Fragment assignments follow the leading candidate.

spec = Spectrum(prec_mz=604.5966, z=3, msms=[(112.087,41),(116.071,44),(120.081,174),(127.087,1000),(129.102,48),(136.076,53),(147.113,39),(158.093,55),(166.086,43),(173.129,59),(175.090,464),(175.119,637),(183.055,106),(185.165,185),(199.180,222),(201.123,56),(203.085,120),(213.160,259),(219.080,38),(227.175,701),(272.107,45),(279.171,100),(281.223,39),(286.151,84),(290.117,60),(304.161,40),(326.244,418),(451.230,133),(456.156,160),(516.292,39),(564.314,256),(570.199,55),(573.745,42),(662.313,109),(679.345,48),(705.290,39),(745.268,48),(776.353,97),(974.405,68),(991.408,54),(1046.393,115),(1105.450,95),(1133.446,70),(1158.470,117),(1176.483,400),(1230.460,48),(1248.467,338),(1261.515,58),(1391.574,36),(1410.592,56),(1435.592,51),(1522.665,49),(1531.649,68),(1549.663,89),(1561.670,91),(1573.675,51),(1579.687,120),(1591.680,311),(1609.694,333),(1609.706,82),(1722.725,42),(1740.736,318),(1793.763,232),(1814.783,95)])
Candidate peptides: no confident match
Neutral mass: 1810.768 Da

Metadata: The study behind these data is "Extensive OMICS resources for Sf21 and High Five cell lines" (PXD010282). The study covers Spodoptera frugiperda and Trichoplusia ni. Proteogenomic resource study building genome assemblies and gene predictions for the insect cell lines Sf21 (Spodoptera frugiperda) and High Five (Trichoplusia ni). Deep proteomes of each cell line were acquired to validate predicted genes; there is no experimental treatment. Sample conditions: strain: Sf21; material: cells; extract: tryptic peptides, high pH reversed-phase prefractionated; method: MaxQuant Andromeda peak list, HCD FTMS. Digestion of the proteins employed trypsin. Multiply charged fragments may be listed at their singly charged m/z, since the data were charge-deconvoluted.